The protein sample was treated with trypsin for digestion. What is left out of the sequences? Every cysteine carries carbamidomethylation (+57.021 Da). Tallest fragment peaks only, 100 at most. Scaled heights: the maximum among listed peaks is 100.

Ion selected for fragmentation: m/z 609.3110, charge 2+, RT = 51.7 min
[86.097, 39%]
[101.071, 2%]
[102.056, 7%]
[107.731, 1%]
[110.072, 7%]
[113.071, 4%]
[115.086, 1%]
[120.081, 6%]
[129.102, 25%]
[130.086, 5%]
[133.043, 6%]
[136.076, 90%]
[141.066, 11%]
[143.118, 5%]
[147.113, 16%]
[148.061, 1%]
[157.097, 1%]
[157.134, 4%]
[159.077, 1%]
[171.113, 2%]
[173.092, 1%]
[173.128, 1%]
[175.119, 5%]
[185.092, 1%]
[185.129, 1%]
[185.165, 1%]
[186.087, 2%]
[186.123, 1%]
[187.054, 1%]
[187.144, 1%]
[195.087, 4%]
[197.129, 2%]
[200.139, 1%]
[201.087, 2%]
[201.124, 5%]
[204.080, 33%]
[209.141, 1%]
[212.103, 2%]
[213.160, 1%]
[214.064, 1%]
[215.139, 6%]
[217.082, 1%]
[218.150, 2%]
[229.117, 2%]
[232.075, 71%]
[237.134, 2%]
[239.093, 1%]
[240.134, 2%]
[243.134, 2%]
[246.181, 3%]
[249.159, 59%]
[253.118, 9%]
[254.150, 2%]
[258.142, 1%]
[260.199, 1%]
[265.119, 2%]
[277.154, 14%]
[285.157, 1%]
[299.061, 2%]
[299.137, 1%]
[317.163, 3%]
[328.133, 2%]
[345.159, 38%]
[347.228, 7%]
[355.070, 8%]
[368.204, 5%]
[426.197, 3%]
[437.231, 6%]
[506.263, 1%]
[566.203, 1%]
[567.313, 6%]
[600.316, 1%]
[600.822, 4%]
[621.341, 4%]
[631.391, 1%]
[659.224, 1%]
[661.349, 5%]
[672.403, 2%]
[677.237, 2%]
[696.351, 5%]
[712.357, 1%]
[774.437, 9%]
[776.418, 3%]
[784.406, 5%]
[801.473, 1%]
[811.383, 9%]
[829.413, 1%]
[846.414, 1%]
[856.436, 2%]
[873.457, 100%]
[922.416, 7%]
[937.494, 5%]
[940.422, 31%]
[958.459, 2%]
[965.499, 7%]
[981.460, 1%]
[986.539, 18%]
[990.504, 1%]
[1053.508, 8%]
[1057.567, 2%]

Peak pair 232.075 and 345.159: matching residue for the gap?
Peak-to-peak difference 113.084; matches leucine or isoleucine (L/I), residue mass 113.084.

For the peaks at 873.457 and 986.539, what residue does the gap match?
Gap 113.082: leucine or isoleucine (L/I), residue mass 113.084.

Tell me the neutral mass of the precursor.
1216.607 Da = 2 × (m/z − 1.00728).

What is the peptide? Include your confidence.
1) CALPNRPGVYA [98%]

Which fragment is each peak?
- 253.118: y2
- 506.263: y5
- 873.457: y8
- 437.231: y8++
- 986.539: y9
- 232.075: b2
- 345.159: b3
- 712.357: b6
- 965.499: b9
- 856.436: y8-NH3
- 214.064: b2-H2O
- 133.043: a1
- 204.080: a2
- 317.163: a3
- 129.102: int. GV-CO
- 157.097: int. GV
- 157.134: int. AL-CO
- 185.129: int. AL
- 212.103: int. PN
- 254.150: int. PGV
- 368.204: int. PNR
- 86.097: immonium L/I
- 136.076: immonium Y

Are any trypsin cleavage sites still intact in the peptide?
No site was missed.

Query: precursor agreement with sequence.
By calculation the m/z is 609.3084, which means an error of +4.2 ppm.